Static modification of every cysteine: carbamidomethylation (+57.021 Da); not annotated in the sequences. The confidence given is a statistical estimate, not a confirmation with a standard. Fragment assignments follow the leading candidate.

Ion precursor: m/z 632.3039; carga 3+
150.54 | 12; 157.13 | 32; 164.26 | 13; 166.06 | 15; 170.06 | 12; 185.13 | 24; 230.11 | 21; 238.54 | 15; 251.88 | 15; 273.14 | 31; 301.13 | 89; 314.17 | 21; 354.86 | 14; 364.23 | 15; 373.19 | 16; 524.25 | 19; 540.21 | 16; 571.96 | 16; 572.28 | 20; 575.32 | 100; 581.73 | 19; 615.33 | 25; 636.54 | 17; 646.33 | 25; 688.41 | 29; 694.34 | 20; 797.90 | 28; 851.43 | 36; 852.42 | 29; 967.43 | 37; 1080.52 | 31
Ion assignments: 575.32 is y5; 688.41 is y6; 646.33 is y12^2+; 797.90 is y15^2+; 301.13 is b2; 540.21 is b10^2+; 273.14 is a2
Candidate sequences:
1. YHTAMSDGSEKIPVMTK: probable
Mods: none
Molecular formula: C81H131N21O27S2
Calculated monoisotopic mass: 1893.8965 Da
Backbone bonds with an ion: 5 of 16
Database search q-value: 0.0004
Neutral mass: 1893.890 Da

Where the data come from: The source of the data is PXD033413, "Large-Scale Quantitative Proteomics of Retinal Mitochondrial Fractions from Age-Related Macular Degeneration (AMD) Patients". Sample from Homo sapiens. Sample details: material: retinal pigment epithelium, organelle-enriched fraction; clinical group: no AMD (Minnesota Grading System stage 1). Enzymatic digestion was performed using trypsin. Data acquired on Orbitrap Fusion Lumos.